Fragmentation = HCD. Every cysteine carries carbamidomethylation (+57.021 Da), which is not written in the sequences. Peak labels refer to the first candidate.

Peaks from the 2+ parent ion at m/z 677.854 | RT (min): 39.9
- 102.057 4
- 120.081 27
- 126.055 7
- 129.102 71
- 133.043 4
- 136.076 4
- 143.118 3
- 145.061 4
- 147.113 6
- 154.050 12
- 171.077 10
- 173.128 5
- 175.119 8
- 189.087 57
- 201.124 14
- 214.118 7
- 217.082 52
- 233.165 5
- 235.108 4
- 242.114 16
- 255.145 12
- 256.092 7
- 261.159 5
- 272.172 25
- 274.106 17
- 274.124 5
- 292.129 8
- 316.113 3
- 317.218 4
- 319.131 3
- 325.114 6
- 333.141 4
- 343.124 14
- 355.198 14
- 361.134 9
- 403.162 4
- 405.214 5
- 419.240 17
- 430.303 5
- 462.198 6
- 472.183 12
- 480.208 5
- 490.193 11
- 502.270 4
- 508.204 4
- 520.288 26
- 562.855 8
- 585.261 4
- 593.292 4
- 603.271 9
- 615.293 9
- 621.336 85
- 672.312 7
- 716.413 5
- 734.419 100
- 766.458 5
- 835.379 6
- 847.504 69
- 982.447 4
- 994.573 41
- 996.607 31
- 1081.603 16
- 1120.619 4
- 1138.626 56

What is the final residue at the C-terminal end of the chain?
Arginine (R).

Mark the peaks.
- 175.119: y1
- 272.172: y2
- 419.240: y3
- 520.288: y4
- 621.336: y5
- 734.419: y6
- 847.504: y7
- 994.573: y8
- 1081.603: y9
- 1138.626: y10
- 217.082: b2
- 274.106: b3
- 361.134: b4
- 508.204: b5
- 255.145: y2-NH3
- 716.413: y6-H2O
- 1120.619: y10-H2O
- 256.092: b3-H2O
- 343.124: b4-H2O
- 490.193: b5-H2O
- 603.271: b6-H2O
- 189.087: a2
- 333.141: a4
- 480.208: a5
- 145.061: int(GS)
- 233.165: int(FL-CO)
- 235.108: int(SF)
- 261.159: int(FL)
- 292.129: int(GSF)
- 405.214: int(GSFL)
- 102.057: E immonium
- 120.081: F immonium

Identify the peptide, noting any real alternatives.
SEGSFLLTTFPR, secure